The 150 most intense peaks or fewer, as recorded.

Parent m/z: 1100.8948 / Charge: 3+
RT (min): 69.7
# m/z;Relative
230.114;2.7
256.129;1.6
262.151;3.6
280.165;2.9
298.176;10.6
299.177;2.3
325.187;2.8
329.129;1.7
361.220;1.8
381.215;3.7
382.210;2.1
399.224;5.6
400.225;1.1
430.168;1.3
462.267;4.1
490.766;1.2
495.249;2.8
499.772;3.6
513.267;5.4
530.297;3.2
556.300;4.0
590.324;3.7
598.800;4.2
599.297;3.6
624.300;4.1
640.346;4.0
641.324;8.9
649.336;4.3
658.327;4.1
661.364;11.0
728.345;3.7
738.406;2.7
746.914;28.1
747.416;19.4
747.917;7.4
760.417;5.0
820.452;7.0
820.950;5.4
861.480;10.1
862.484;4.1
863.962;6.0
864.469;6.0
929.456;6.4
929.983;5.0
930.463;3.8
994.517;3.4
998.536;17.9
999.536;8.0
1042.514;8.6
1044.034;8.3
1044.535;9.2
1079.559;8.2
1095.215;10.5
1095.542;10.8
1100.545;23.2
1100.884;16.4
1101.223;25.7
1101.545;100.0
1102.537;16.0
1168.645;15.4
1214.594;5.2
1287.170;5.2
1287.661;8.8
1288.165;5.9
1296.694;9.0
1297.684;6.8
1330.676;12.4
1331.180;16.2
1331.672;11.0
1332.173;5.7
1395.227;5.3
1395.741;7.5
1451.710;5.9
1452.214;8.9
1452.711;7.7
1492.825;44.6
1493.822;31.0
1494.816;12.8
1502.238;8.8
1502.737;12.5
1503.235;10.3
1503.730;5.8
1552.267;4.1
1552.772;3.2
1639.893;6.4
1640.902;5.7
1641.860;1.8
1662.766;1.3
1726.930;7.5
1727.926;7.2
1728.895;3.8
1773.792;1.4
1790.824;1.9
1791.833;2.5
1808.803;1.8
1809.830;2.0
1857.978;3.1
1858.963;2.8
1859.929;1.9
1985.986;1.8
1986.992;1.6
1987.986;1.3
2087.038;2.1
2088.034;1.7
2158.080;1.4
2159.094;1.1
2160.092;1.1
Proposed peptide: TPVTNQSSNLTATQMSFPVQGIHTVAQTVSR [0.99]
Matched intensity: 72% | Bond coverage: 22 of 30 | Protein match: AT-rich interactive domain-containing protein 2 (Arid2, E9Q7E2) | Location: 653-683 | Protein's organism: Mus musculus | Measured neutral mass: 3299.663 Da | Residues the ladder does not order: T1-V3, S8-L10, T13-Q14, P18-V19, G21-I22, S30-R31
Interpreted peaks:
- 1492.83: y14
- 1493.82: y14 13C
- 746.91: y14(2+)
- 1101.22: precursor(3+) 13C
- 747.42: y14(2+) 13C
- 998.54: y9
- 1100.88: precursor(3+)
- 1331.18: y25(2+) 13C
- 1168.65: y11
- 1494.82: y14 13C2
- 1502.74: y28(2+) 13C
- 1330.68: y25(2+)
- 661.36: y6
- 1331.67: y25(2+) 13C2
- 1095.54: precursor-NH3(3+) 13C
- 298.18: b3
- 1095.22: precursor-NH3(3+)
- 1503.24: y28(2+) 13C2
- 861.48: y8
- 1044.54: y19(2+) 13C
- 1296.69: y12
- 1452.21: y27(2+) 13C
- 641.32: b6
- 1287.66: y24(2+) 13C
- 1502.24: y28(2+)
- 1042.51: b10
- 1044.03: y19(2+)
- 1079.56: y20(2+)
- 999.54: y9 13C
- 1452.71: y27(2+) 13C2
- 1726.93: y16
- 747.92: y14(2+) 13C2
- 1727.93: y16 13C
- 820.45: y15(2+)
- 1639.89: y15
- 864.47: y16(2+) 13C
- 863.96: y16(2+)
- 1451.71: y27(2+)
- 1288.17: y24(2+) 13C2
- 1503.73: y28(2+) 13C3
- 1640.90: y15 13C
- 1332.17: y25(2+) 13C3
- 399.22: b4
- 820.95: y15(2+) 13C
- 513.27: b5
- 1214.59: b12
- 1287.17: y24(2+)
- 760.42: y7
- 462.27: y4
- 862.48: y8 13C
- 624.30: b6-NH3
- 640.35: y12-NH3(2+)
- 728.35: b7
- 381.22: b4-H2O
- 590.32: y5
- 499.77: y9(2+)
- 262.15: y2
- 1857.98: y17
- 280.17: b3-H2O
- 325.19: internal-PVQ
- 495.25: b5-H2O
- 738.41: y14-NH3(2+)
- 230.11: internal-TQ
- 1791.83: b17-NH3
- 299.18: b3 13C
- 382.21: internal-PVQG
- 2087.04: y19
- 1790.82: b17-H2O
- 361.22: y3
- 2088.03: y19 13C
- 2158.08: y20
- 490.77: y9-H2O(2+)
- 400.23: b4 13C
- 2159.09: y20 13C
- 2160.09: y20 13C2

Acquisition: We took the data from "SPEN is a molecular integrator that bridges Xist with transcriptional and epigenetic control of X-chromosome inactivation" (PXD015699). In terms of species, the sample is from Mus musculus. Sample details: material: nuclear extract; extract: GFP-trap immunoprecipitate. Enzymatic digestion was performed using trypsin. Instrument used: Q Exactive HF-X. Fragmentation used: HCD.